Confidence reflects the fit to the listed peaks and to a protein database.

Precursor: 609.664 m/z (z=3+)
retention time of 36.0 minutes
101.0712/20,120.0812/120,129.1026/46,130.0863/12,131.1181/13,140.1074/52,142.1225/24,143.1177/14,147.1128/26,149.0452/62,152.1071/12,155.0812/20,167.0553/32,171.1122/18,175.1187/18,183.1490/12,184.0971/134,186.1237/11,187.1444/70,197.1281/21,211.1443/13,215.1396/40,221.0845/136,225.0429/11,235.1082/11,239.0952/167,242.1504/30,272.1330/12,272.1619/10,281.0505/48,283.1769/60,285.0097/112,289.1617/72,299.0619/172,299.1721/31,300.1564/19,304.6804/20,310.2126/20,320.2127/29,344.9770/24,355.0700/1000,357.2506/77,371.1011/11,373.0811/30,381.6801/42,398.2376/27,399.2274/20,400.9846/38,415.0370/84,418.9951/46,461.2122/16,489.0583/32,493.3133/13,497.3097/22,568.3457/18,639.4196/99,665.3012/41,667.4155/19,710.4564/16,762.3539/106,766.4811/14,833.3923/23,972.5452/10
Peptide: VGLQVVAVK(succ)APGFGDNR [0.99]
Theoretical neutral mass: 1825.9686 Da
Share of listed intensity explained: 19%
Bond coverage: 10 of 16
Protein match: 60 kDa heat shock protein, mitochondrial (Hspd1, P63038)
Protein positions: 293-309
Protein's organism: Mus musculus
Precursor neutral mass: 1825.970 Da
Explained peaks: 120.08: imm. F | 762.35: y7 | 639.42: a7 | 289.16: y2 | 129.10: a2 | 381.68: y7^2 | 665.30: y6 | 398.24: b4 | 833.39: y8 | 497.31: b5 | 101.07: imm. Q | 667.42: b7 | 175.12: y1 | 461.21: y4 | 766.48: b8 | 272.13: y2-17

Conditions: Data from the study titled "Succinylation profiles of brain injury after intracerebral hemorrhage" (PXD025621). Organism: Mus musculus. Conditions of this sample: strain: C57BL/6; material: brain tissue; treatment: sham (saline injection); time: 3 days after surgery; extract: succinyllysine-enriched peptides. Protease used: trypsin. Instrument: Q Exactive HF (fragmentation by HCD).